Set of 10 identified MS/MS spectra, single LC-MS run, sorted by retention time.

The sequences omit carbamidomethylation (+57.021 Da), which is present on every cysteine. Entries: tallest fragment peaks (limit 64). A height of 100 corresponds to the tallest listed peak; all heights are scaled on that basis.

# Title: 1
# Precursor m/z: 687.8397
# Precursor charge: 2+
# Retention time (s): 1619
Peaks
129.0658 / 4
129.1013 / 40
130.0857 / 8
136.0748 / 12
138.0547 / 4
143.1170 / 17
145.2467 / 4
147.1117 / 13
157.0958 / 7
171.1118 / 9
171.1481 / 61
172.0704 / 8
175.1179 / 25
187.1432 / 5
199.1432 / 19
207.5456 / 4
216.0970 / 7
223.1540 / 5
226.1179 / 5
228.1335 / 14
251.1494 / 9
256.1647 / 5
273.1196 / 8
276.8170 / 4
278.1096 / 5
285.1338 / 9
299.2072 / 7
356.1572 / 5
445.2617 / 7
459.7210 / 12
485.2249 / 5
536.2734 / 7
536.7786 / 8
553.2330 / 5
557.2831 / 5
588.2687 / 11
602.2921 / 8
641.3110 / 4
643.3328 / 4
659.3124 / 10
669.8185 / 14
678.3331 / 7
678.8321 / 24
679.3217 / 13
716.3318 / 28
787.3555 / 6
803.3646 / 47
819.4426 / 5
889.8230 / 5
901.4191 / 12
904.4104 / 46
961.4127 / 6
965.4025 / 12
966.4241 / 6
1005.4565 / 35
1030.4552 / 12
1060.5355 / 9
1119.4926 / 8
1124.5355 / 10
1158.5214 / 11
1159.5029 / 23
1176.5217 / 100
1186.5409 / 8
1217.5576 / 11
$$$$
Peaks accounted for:
129.0658 → GA internal
129.1013 → VG-28 internal
136.0748 → Imm-Y
157.0958 → VG internal
171.1481 → a2
172.0704 → GN internal
175.1179 → y1
199.1432 → b2
216.0970 → NT internal
256.1647 → b3
273.1196 → GNT internal
588.2687 → y4
659.3124 → y5
678.8321 → precursor-18^2
679.3217 → precursor-17^2
716.3318 → y6
803.3646 → y7
904.4104 → y8
1005.4565 → y9
1119.4926 → y10
1158.5214 → y11-18
1159.5029 → y11-17
1176.5217 → y11
Top hit: VVGNTTSGAYSYR (99%)

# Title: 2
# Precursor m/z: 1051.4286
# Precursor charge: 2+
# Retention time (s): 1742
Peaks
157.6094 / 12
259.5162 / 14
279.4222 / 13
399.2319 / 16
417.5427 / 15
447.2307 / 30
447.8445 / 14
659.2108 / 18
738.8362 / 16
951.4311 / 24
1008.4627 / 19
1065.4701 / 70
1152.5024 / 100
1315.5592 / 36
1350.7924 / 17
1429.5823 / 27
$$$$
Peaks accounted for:
447.2307 → y4
951.4311 → y10
1008.4627 → y11
1065.4701 → y12
1152.5024 → y13
1315.5592 → y14
1429.5823 → y15
Top hit: GAEEGDNNYSGGGGGGFETNGR (90%)

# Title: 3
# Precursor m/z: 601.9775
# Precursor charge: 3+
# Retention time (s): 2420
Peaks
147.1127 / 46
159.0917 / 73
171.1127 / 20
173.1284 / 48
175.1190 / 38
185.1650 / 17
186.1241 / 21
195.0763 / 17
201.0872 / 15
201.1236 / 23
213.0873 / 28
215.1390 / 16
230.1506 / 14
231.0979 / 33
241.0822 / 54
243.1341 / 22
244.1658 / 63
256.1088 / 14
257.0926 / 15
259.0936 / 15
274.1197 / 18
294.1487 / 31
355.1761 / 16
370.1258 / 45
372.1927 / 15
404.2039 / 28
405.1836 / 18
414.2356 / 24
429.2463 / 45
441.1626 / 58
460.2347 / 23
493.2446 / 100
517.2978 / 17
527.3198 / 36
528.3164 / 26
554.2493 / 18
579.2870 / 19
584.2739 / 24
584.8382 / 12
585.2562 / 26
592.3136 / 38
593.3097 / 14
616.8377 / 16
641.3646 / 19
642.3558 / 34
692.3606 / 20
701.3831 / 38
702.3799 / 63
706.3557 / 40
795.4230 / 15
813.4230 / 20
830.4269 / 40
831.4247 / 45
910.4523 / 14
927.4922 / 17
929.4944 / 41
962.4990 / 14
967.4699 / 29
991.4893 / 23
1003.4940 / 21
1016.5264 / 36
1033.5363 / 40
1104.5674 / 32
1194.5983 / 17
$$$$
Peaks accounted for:
147.1127 → y1
230.1506 → y2-64
231.0979 → a2
241.0822 → b2-18
259.0936 → b2
294.1487 → y2
370.1258 → b3-18
405.1836 → y3-17
414.2356 → KLDG internal
429.2463 → y4-64
441.1626 → b4-18
493.2446 → y4
528.3164 → y5-64
554.2493 → b5-18
584.8382 → y11-64^2
592.3136 → y5
616.8377 → y11^2
642.3558 → y6-64
706.3557 → y6
795.4230 → b7-18
910.4523 → b8-18
927.4922 → y9-64
967.4699 → b9-18
991.4893 → y9
1104.5674 → y10
1194.5983 → b11-18
Top hit: EEEAIKLDGLNVAQM[Oxidation]K (99%)

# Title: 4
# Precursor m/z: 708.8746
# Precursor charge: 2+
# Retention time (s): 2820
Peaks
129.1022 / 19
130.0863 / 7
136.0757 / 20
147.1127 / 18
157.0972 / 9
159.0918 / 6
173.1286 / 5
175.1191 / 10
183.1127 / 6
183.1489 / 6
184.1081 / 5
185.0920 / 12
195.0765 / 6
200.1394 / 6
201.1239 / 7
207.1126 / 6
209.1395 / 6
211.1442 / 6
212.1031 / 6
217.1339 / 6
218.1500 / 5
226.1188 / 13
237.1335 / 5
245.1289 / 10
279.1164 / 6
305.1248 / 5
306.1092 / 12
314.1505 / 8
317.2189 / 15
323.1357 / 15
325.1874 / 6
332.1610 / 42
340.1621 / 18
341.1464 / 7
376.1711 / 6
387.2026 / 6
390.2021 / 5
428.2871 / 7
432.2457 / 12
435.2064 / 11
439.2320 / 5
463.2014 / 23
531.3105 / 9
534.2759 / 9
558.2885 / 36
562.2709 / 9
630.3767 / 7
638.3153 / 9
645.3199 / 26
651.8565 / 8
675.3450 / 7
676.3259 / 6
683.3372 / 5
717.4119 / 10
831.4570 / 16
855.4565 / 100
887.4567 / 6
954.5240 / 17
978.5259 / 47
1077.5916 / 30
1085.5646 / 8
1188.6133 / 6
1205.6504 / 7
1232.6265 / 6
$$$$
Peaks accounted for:
129.1022 → y1-18
130.0863 → y1-17
147.1127 → y1
184.1081 → a2
195.0765 → b2-17
212.1031 → b2
317.2189 → y3
323.1357 → b3-17
325.1874 → PQV internal
340.1621 → b3
432.2457 → y4
439.2320 → b4
531.3105 → y5
630.3767 → y6
651.8565 → y12^2
717.4119 → y7
831.4570 → y8
978.5259 → y9
1077.5916 → y10
1188.6133 → y11-17
1205.6504 → y11
Top hit: NPQVFNSVVDGLK (90%)
Probably mixed in: SPFMVPISPAGDAK (2+, m/z 708.87): b2 185.0920, y2 218.1500, b3 332.1610, b4 463.2014, y6 558.2885, b5 562.2709, y7 645.3199, y9 855.4565, y10 954.5240, y11 1085.5646, y12 1232.6265

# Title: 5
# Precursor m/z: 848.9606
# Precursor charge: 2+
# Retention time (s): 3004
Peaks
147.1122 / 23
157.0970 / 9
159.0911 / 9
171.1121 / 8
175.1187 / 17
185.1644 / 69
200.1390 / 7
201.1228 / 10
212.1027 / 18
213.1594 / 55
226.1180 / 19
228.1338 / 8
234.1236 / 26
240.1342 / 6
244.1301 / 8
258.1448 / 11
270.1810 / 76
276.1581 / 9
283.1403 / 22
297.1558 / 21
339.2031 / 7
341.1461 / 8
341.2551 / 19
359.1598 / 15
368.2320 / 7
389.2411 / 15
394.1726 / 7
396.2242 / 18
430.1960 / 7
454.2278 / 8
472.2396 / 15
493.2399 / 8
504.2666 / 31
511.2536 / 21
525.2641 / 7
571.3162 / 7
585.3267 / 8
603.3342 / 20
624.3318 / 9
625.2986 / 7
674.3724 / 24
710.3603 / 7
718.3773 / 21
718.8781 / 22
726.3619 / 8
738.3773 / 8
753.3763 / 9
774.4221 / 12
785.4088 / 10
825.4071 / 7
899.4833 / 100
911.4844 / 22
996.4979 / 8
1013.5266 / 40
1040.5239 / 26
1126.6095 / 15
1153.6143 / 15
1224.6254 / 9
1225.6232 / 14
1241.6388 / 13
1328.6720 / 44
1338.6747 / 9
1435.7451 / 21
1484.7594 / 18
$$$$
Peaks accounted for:
147.1122 → y1
157.0970 → GV internal
171.1121 → LG internal
185.1644 → a2
200.1390 → IN-28 internal
212.1027 → NP internal
213.1594 → b2
226.1180 → PQ internal
228.1338 → IN internal
244.1301 → GVS internal
258.1448 → y2-18
270.1810 → b3
276.1581 → y2
297.1558 → PQA internal
389.2411 → y3
396.2242 → PQAV internal
430.1960 → SDIN internal
504.2666 → y4
511.2536 → PQAVD internal
585.3267 → y5-18
603.3342 → y5
624.3318 → PQAVDL internal
674.3724 → y6
785.4088 → y7-17
899.4833 → y8
996.4979 → y9-17
1013.5266 → y9
1126.6095 → y10
1241.6388 → y11
1328.6720 → y12
1484.7594 → y14
Top hit: VLGVSDINPQAVDLEK (99%)

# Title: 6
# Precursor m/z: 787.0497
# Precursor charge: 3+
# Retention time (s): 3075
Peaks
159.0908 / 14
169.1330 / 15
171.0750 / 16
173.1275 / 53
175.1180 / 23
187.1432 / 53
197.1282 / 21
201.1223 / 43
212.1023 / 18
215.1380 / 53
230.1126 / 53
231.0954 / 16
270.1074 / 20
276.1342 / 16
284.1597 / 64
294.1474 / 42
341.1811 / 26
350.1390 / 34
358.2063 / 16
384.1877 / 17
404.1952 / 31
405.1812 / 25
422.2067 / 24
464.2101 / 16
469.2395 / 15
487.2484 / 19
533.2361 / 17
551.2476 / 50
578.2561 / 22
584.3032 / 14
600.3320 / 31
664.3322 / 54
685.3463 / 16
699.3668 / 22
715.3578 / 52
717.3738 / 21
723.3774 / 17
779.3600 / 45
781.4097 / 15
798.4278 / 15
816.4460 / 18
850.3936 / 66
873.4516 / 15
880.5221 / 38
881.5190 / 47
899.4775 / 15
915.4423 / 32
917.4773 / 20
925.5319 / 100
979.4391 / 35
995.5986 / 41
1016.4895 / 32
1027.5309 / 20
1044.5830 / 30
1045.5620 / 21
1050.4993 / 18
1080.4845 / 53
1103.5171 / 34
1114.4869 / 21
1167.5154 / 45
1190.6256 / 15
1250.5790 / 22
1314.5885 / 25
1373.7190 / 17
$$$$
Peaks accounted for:
173.1275 → SL-28 internal
187.1432 → a2
197.1282 → b2-18
201.1223 → SL internal
212.1023 → TQ-18 internal
215.1380 → b2
230.1126 → TQ internal
231.0954 → TE internal
276.1342 → QF internal
284.1597 → b3-18
294.1474 → y2
358.2063 → y3-64
404.1952 → y3-18
405.1812 → y3-17
422.2067 → y3
464.2101 → TQFS internal
487.2484 → y4-64
533.2361 → y4-18
551.2476 → y4
600.3320 → y5-64
664.3322 → y5
699.3668 → b7-18
715.3578 → y6-64
717.3738 → b7
779.3600 → y6
798.4278 → b8-18
816.4460 → b8
850.3936 → y7
899.4775 → b9-18
915.4423 → y8-64
979.4391 → y8
1016.4895 → y9-64
1027.5309 → b10-18
1045.5620 → b10
1080.4845 → y9
1103.5171 → y10-64
1167.5154 → y10
1250.5790 → y11-64
1314.5885 → y11
Top hit: LTSLTNSVTQFSTEADLEQM[Oxidation]K (99%)

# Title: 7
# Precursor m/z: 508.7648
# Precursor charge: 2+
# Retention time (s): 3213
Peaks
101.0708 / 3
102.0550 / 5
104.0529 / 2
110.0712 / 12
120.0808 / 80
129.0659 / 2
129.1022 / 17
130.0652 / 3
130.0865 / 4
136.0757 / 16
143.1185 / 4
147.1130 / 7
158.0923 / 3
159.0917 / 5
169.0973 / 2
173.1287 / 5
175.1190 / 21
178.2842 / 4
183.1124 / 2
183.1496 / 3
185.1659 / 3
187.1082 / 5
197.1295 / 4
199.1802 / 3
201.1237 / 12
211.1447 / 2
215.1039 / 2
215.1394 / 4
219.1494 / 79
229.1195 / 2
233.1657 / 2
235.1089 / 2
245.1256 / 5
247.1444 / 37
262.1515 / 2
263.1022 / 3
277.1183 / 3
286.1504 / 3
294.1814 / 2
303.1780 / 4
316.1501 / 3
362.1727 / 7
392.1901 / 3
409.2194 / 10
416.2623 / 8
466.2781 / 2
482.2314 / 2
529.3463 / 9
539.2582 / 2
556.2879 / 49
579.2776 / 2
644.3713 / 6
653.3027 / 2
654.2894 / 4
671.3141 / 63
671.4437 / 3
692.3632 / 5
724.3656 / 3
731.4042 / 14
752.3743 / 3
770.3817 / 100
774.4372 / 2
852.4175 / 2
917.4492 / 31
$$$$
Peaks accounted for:
120.0808 → Imm-F
158.0923 → y1-17
175.1190 → y1
187.1082 → VD-28 internal
215.1039 → VD internal
219.1494 → a2
235.1089 → FS internal
245.1256 → y2-17
247.1444 → b2
262.1515 → y2
263.1022 → DF internal
362.1727 → FVD internal
392.1901 → y3-17
409.2194 → y3
539.2582 → y4-17
556.2879 → y4
653.3027 → y5-18
654.2894 → y5-17
671.3141 → y5
752.3743 → y6-18
770.3817 → y6
917.4492 → y7
Top hit: VFVDFFSR (99%)

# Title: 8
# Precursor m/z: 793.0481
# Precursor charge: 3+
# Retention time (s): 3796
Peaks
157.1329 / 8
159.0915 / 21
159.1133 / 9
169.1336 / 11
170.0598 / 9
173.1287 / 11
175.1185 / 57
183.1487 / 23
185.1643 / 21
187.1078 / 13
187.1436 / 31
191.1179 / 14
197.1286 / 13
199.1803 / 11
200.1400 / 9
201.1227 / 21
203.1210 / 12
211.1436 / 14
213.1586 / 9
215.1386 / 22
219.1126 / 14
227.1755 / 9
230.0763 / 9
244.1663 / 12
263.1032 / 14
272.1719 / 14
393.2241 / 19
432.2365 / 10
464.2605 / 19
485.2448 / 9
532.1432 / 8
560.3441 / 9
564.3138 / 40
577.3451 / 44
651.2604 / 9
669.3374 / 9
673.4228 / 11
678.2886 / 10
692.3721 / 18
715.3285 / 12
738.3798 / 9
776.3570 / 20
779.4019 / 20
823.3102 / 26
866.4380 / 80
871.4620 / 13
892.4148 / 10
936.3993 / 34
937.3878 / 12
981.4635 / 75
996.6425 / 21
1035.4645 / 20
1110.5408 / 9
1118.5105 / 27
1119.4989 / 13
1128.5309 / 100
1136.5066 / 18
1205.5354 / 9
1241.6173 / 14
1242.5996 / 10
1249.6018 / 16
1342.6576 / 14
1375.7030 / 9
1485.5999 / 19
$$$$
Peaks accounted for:
173.1287 → VT-28 internal
175.1185 → y1
185.1643 → LV-28 internal
187.1436 → TI-28 internal
191.1179 → AF-28 internal
197.1286 → TI-18 internal
201.1227 → VT internal
213.1586 → LV internal
215.1386 → TI internal
219.1126 → AF internal
263.1032 → FD internal
393.2241 → y3
464.2605 → y4
577.3451 → y5
651.2604 → b5
692.3721 → y6
779.4019 → y7
823.3102 → b7
866.4380 → y8
936.3993 → b8
981.4635 → y9
1035.4645 → b9
1118.5105 → b10-18
1128.5309 → y10
1136.5066 → b10
1241.6173 → y11
1249.6018 → b11
1342.6576 → y12
Top hit: YKDEDGDLVTIFDSSDLAFAR (99%)

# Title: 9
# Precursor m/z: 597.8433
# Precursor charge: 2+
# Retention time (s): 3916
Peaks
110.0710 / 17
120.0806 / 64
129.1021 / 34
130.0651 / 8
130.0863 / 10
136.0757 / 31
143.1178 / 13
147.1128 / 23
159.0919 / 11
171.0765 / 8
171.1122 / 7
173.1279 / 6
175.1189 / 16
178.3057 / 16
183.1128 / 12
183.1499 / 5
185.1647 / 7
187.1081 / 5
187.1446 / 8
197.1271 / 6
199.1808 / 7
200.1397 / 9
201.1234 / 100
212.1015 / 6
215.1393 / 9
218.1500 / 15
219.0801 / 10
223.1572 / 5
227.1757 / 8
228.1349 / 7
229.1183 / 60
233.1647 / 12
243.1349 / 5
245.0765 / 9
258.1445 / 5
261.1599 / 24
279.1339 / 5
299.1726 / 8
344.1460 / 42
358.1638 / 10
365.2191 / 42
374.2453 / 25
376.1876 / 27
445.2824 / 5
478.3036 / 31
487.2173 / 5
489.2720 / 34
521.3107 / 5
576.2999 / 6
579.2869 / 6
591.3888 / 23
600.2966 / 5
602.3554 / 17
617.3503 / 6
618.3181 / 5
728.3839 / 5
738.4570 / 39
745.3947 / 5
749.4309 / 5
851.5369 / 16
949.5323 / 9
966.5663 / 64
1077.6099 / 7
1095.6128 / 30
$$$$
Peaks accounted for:
120.0806 → Imm-F
129.1021 → y1-18
130.0863 → y1-17
147.1128 → y1
199.1808 → LL-28 internal
200.1397 → y2-18
201.1234 → a2
218.1500 → y2
227.1757 → LL internal
229.1183 → b2
233.1647 → LF-28 internal
245.0765 → ED internal
261.1599 → LF internal
344.1460 → b3
358.1638 → EDL internal
365.2191 → y3
374.2453 → LFL internal
376.1876 → DLF internal
445.2824 → LLFA internal
478.3036 → y4
489.2720 → DLFL internal
521.3107 → FLLF internal
591.3888 → y5
738.4570 → y6
851.5369 → y7
949.5323 → y8-17
966.5663 → y8
1077.6099 → y9-18
1095.6128 → y9
Top hit: VEDLFLLFAK (99%)

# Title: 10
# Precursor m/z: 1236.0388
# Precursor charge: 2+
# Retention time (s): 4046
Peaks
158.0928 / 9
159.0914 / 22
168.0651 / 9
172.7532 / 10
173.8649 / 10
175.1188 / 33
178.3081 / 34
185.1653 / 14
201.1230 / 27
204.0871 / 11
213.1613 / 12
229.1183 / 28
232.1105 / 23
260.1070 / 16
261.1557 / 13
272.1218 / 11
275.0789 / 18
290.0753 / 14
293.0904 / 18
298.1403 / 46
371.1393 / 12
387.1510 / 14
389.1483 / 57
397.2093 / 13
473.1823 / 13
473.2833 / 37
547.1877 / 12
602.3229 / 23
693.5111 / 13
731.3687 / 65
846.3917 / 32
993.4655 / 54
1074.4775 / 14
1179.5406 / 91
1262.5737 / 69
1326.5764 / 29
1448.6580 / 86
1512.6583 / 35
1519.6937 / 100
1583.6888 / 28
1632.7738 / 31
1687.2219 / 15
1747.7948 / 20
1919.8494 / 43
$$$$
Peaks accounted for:
158.0928 → y1-17
159.0914 → Imm-W
175.1188 → y1
201.1230 → a2
229.1183 → b2
232.1105 → CV-28 internal
260.1070 → CV internal
272.1218 → VGD internal
371.1393 → b3-18
387.1510 → VGDD internal
389.1483 → b3
473.2833 → y4
602.3229 → y5
731.3687 → y6
846.3917 → y7
993.4655 → y8
1179.5406 → y9
1262.5737 → y10-64
1326.5764 → y10
1448.6580 → y11-64
1512.6583 → y11
1519.6937 → y12-64
1583.6888 → y12
1632.7738 → y13-64
1747.7948 → y14-64
1919.8494 → y16-64
Top hit: VECVGDDIAWM[Oxidation]WFDEEGQLR (99%)

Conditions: Experimental condition: organism: Meandrina meandrites; material: coral nubbin (tissue with skeleton). The peptides come from proteins digested with trypsin. Analysis was carried out on Orbitrap Fusion Lumos.